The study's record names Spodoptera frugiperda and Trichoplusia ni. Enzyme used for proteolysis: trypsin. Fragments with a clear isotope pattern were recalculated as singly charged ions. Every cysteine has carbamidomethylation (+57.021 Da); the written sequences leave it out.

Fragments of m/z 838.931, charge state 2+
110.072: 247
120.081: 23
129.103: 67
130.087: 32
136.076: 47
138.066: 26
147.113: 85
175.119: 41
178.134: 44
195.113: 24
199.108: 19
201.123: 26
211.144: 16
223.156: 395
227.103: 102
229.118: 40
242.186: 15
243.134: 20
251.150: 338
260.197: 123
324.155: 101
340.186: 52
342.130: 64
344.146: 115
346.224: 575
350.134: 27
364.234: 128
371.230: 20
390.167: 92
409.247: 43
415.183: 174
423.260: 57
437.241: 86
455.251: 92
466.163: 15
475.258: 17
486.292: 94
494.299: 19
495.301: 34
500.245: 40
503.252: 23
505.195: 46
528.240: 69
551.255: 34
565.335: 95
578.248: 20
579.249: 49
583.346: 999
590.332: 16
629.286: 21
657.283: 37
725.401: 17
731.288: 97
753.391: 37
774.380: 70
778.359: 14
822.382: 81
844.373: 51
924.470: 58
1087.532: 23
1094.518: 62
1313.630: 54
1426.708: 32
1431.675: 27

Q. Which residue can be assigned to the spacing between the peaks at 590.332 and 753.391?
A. Measured gap 163.059 versus residue mass 163.063: a match to tyrosine (Y).

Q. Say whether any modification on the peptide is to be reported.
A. The answer is no.

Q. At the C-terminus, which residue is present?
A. Lysine, K.

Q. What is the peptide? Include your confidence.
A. HILPEYPEDPPEIK [0.99]

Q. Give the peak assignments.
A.
147.113	y1
260.197	y2
486.292	y4
583.346	y5
924.470	y8
1087.532	y9
1313.630	y11
1426.708	y12
251.150	b2
364.234	b3
590.332	b5
753.391	b6
1094.518	b9
129.103	y1-H2O
130.087	y1-NH3
242.186	y2-H2O
371.230	y3-H2O
565.335	y5-H2O
346.224	b3-H2O
223.156	a2
725.401	a6
195.113	internal PP
199.108	internal PE-CO
211.144	internal LP
227.103	internal PE
243.134	internal EI
324.155	internal PPE
340.186	internal LPE
342.130	internal PED
390.167	internal PEY
437.241	internal PPEI
503.252	internal LPEY
505.195	internal YPED
731.288	internal PEYPED
110.072	Imm-H
136.076	Imm-Y

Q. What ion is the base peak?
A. m/z 583.346 is assigned as y5, that is, the last 5 residues (PPEIK), charge 1+.

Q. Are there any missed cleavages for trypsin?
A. Missed sites: 0.

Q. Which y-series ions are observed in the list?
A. y1, y2, y4, y5, y8, y9, y11 and y12.